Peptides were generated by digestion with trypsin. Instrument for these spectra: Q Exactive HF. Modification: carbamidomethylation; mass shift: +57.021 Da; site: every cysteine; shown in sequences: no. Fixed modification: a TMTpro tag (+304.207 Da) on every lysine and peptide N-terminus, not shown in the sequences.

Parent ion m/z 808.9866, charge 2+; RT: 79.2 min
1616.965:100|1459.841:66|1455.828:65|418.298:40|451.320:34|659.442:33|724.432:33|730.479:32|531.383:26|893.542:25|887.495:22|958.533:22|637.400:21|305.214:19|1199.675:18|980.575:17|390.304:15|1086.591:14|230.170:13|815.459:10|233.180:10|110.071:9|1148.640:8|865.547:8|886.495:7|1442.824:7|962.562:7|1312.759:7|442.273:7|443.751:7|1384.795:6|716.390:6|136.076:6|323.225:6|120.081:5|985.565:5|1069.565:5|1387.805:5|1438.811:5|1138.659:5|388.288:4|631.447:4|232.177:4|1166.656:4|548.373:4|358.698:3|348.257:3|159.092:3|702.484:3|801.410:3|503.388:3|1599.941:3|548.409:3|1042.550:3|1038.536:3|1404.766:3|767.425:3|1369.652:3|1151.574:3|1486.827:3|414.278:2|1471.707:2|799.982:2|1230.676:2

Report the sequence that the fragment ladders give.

A precursor at m/z 808.9866 with charge 2+ means a neutral mass of 1615.959 Da.

y series, C-terminal end first, starting from the mass of water plus a proton (19.018):
y1 451.320: +432.302 = K(+304.21)
y2 637.400: +186.080 = W
y3 724.432: +87.032 = S
y4 887.495: +163.063 = Y
y5 958.533: +71.038 = A
y6 1086.591: +128.058 = Q
y7 1199.675: +113.084 = L/I
Between the last y ion and the whole peptide (MH+): 417.29 = L/I with the terminal +304.21

In the b series, reading runs from the N-terminus and begins at a proton (1.007):
b1 418.298: +417.291 = L/I with the terminal +304.21
b2 531.383: +113.085 = L/I
b3 659.442: +128.059 = Q
b4 730.479: +71.037 = A
b5 893.542: +163.063 = Y
b6 980.575: +87.033 = S
b7 1166.656: +186.081 = W
How far from the last b ion to MH+ minus water? 432.30 = K(+304.21)

The peptide that matches is LLQAYSWK, with a calculated mass of 1615.958 Da. Note that the steps do not separate L from I.

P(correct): 99%
Peak identities:
- imm Y, 136.076
- imm W, 159.092
- cleaved tag, 305.214
- a1, 390.304
- b1, 418.298
- y1, 451.320
- a2, 503.388
- b2, 531.383
- a3, 631.447
- y2, 637.400
- b3, 659.442
- a4, 702.484
- y3, 724.432
- b4, 730.479
- precursor-H2O++, 799.982
- a5, 865.547
- y4, 887.495
- b5, 893.542
- y5, 958.533
- b6-H2O, 962.562
- b6, 980.575
- y6-NH3, 1069.565
- y6, 1086.591
- a7, 1138.659
- b7-H2O, 1148.640
- b7, 1166.656
- y7, 1199.675
- precursor, 1616.965